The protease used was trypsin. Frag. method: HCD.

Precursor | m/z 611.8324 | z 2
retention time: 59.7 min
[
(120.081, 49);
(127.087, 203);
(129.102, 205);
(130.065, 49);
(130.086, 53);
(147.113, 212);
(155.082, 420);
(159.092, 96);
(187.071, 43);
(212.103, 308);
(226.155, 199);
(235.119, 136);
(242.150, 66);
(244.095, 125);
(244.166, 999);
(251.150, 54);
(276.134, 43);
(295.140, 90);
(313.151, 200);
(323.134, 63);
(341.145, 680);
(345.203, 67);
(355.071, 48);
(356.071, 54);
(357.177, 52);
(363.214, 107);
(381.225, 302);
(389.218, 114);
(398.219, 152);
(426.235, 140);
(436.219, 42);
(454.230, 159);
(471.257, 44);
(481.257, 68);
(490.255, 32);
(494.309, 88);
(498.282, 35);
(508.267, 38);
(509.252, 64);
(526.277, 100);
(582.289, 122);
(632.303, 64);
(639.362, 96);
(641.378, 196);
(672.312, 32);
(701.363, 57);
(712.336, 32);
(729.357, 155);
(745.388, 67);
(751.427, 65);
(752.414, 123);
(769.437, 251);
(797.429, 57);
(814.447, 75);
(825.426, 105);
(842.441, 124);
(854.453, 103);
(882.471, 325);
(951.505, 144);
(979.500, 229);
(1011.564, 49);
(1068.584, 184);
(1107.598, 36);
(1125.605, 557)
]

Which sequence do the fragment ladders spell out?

Neutral precursor mass: 1221.650 Da, from m/z 611.8324 at charge 2+.

From the C-terminus, the y series, with water plus one proton (19.018) as its origin:
y1 147.113: +128.095 = K
y2 244.166: +97.053 = P
y3 381.225: +137.059 = H
y4 494.309: +113.084 = L/I
y5 641.378: +147.069 = F
y6 769.437: +128.059 = Q
y8 1011.564: +242.127 = maybe E + L/I, or K + N; order not shown
y9 1068.584: +57.020 = G
y10 1125.605: +57.021 = G
MH+ minus the last y ion: 97.05 = P

b ladder, starting at 1.007 for a proton, read from the N-terminus:
b2 155.082: +154.075 = maybe G + P; order not shown
b3 212.103: +57.021 = G
b4 341.145: +129.042 = E
b5 454.230: +113.085 = L/I
b6 582.289: +128.059 = Q
b7 729.357: +147.068 = F
b8 842.441: +113.084 = L/I
b9 979.500: +137.059 = H
Step from the final b ion to the whole peptide (MH+ - H2O): 225.15 = maybe K + P; order not shown

The spectrum matches PGGEIQFLHPK, whose calculated mass is 1221.651 Da. The ladders do not distinguish L from I.

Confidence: near certain, 99%
Fragment matches:
120.081: immonium F
127.087: a(2)
129.102: y(1)-H2O
130.086: y(1)-NH3
147.113: y(1)
155.082: b(2)
187.071: int. GE
212.103: b(3)
226.155: y(2)-H2O
235.119: int. HP
242.150: int. IQ
244.095: int. GGE
244.166: y(2)
251.150: int. LH
276.134: int. QF
313.151: a(4)
323.134: b(4)-H2O
341.145: b(4)
357.177: int. GGEI
363.214: y(3)-H2O
381.225: y(3)
389.218: int. IQF
398.219: int. FLH
426.235: a(5)
436.219: b(5)-H2O
454.230: b(5)
490.255: b(9)++
494.309: y(4)
526.277: y(9)-NH3++
582.289: b(6)
641.378: y(5)
701.363: a(7)
712.336: b(7)-NH3
729.357: b(7)
752.414: y(6)-NH3
769.437: y(6)
814.447: a(8)
842.441: b(8)
951.505: a(9)
979.500: b(9)
1011.564: y(8)
1068.584: y(9)
1107.598: y(10)-H2O
1125.605: y(10)